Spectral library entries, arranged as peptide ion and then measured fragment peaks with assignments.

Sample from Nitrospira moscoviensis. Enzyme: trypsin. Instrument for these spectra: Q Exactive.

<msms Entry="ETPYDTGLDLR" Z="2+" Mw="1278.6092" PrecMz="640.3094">
<mz>157.133 288.201 233.127 789.406 185.127 674.379 952.468 376.148 1049.518 140.070 185.091 573.332 525.265 203.102 261.122 175.118 310.174 147.112 213.086 136.075 102.055 158.080 258.107 357.175 538.284 409.243 1094.536 965.491 231.096 486.218 129.102 557.253 894.451 314.168 201.123 666.343 383.191 403.228 242.149 779.429 316.112 298.101 1095.524 371.189 173.091 649.320 762.322 686.295 183.076 229.117 130.085 215.138 411.187 264.133 115.086 934.443 771.385 292.127 101.071 895.441 477.193 155.081 310.138 339.165 780.417 1051.502 243.133 648.326 386.199 168.065 300.155 171.112 1076.507 167.081 217.081 674.270 650.314 266.112 201.087 744.302 429.196 630.344 304.163 401.200 271.174 114.091 387.186 158.092 340.146 656.321 836.141 329.180 487.215 279.095 143.117 657.353 502.218 292.162 112.087 428.211</mz>
<rel_int>100.00 80.27 50.68 45.07 32.10 31.08 29.00 23.97 20.58 16.38 16.21 15.21 12.44 12.30 12.30 11.65 10.42 10.19 9.77 9.26 8.17 8.12 7.63 7.24 6.83 6.71 6.27 6.26 6.18 5.83 5.51 5.41 5.21 5.19 5.06 4.95 4.75 4.56 4.50 4.46 4.39 4.36 4.30 4.27 4.01 3.98 3.84 3.76 3.71 3.70 3.63 3.53 3.50 3.39 3.39 3.26 3.17 3.09 3.06 2.91 2.80 2.77 2.73 2.55 2.41 2.33 2.33 2.28 2.18 1.96 1.83 1.74 1.66 1.64 1.63 1.57 1.54 1.53 1.51 1.49 1.48 1.45 1.45 1.44 1.44 1.43 1.43 1.42 1.41 1.36 1.34 1.32 1.29 1.28 1.27 1.27 1.25 1.23 1.23 1.22</rel_int>
<ann>"" "y2" "" "y7" "" "y6" "y8" "PYD internal" "y9" "" "" "y5" "y9++" "a2" "" "y1" "" "" "b2-H2O" "immonium Y" "a1" "" "" "" "" "" "" "" "b2" "" "" "" "" "" "" "" "" "y3" "" "" "" "" "" "" "" "" "" "" "" "" "" "" "" "" "" "" "" "" "" "" "TPYD internal" "" "b3-H2O" "" "" "" "" "" "y3-NH3" "" "a3" "" "" "" "" "" "" "" "" "" "" "" "" "" "y2-NH3" "" "DTGL internal" "y1-NH3" "" "" "" "y6-NH3++" "" "" "" "y6-NH3" "" "" "immonium R-NH3" ""</ann>
</msms>
Reliability: secure, 99%

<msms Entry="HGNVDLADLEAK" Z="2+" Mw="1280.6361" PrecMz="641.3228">
<mz>110.071 129.102 218.149 147.112 195.087 822.362 130.086 291.118 175.118 136.075 201.123 523.220 101.071 460.274 329.181 243.134 470.347 935.447 917.787 408.197 230.076 102.055 200.139 194.104 368.464 380.203 301.003 222.269 533.297 949.465 466.133 857.859 536.702 153.575 479.222 213.467 207.989 101.631 155.080 136.718</mz>
<rel_int>100.00 47.71 44.36 41.75 33.20 28.93 20.58 19.65 17.77 14.56 14.40 14.26 12.05 10.59 10.37 10.35 10.22 10.16 9.70 9.53 9.23 9.17 9.11 8.97 8.65 8.31 8.16 7.97 7.84 7.82 7.64 7.61 7.45 7.37 7.00 6.99 6.81 6.06 5.83 5.62</rel_int>
<ann>"immonium H" "y1-H2O" "y2" "y1" "b2" "b8" "y1-NH3" "b3-H2O" "" "" "y2-NH3" "b5" "" "y4" "y3-H2O" "LE internal" "" "b9" "" "b4" "" "immonium E" "y2-H2O" "" "" "a4" "" "" "" "" "" "" "" "" "" "" "" "" "" ""</ann>
</msms>
Reliability: secure, 99%

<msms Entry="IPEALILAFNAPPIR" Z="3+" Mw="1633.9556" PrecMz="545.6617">
<mz>120.081 482.309 411.225 524.309 637.392 385.256 175.119 298.140 667.390 553.347 129.102 133.086 262.119 241.658 496.314 595.344 708.434 465.283 383.229 227.104 609.399 650.365 191.118 814.462 750.478 211.144 136.076 158.092 298.213 797.434 183.149 422.277 187.144 333.156 186.087 821.520 868.468 464.302 141.102 815.455 368.229 199.108 261.147 147.101 215.139 592.369 288.135 185.128 123.080 155.070 227.175 219.114 195.113 141.065 171.113 147.112 411.282 474.912 201.122 217.098 886.510 157.133 169.134 143.118 169.097 981.548 802.421 315.167 674.354 159.092 197.129 314.172 482.251 288.202 619.384 242.157 130.064 240.099 680.435 245.093 325.225 295.152 131.070 308.197 115.086 550.323 411.293 470.367 199.125 508.597 211.119 243.134 116.070 258.145 153.589 885.497 971.506 487.931 513.453 227.123</mz>
<rel_int>100.00 73.24 30.42 30.15 29.74 27.25 25.12 23.85 23.28 21.46 17.61 15.72 15.45 12.12 12.02 10.08 9.98 9.52 8.42 7.91 7.26 6.83 6.70 6.56 6.30 6.27 5.92 5.89 5.72 5.63 5.55 4.80 4.79 4.61 4.59 4.53 4.49 4.44 4.17 3.98 3.83 3.82 3.80 3.59 3.52 3.51 3.46 3.38 3.33 3.32 3.26 3.23 3.22 3.18 2.98 2.95 2.91 2.86 2.84 2.79 2.77 2.76 2.75 2.68 2.63 2.63 2.61 2.60 2.60 2.56 2.53 2.52 2.50 2.49 2.48 2.48 2.46 2.44 2.42 2.41 2.37 2.31 2.29 2.28 2.27 2.23 2.22 2.22 2.20 2.20 2.20 2.17 2.17 2.17 2.15 2.15 2.10 2.07 2.07 2.06</rel_int>
<ann>"immonium F" "y4" "b4" "b5" "b6" "y3" "y1" "PEA internal" "y6" "y5" "" "" "FN internal" "y4++" "a5" "" "" "y4-NH3" "a4" "PE internal" "a6" "y6-NH3" "AF-CO internal" "y7" "b7" "b2" "" "y1-NH3" "ALI internal" "y7-NH3" "a2" "" "" "AFN internal" "NA internal" "b8" "y8-NH3" "y4-H2O" "AP-CO internal" "" "y3-NH3" "PE-CO internal" "" "" "" "" "" "AL internal" "" "" "LI internal" "AF internal" "PP internal" "" "" "" "" "" "" "" "" "AL-CO internal" "" "" "AP internal" "y9-NH3" "" "" "" "" "" "EAL internal" "" "y2" "b6-H2O" "" "" "" "" "" "" "" "" "PPI internal" "" "" "" "" "" "" "" "" "" "" "" "y8" "" "" "" ""</ann>
</msms>
Reliability: secure, 99%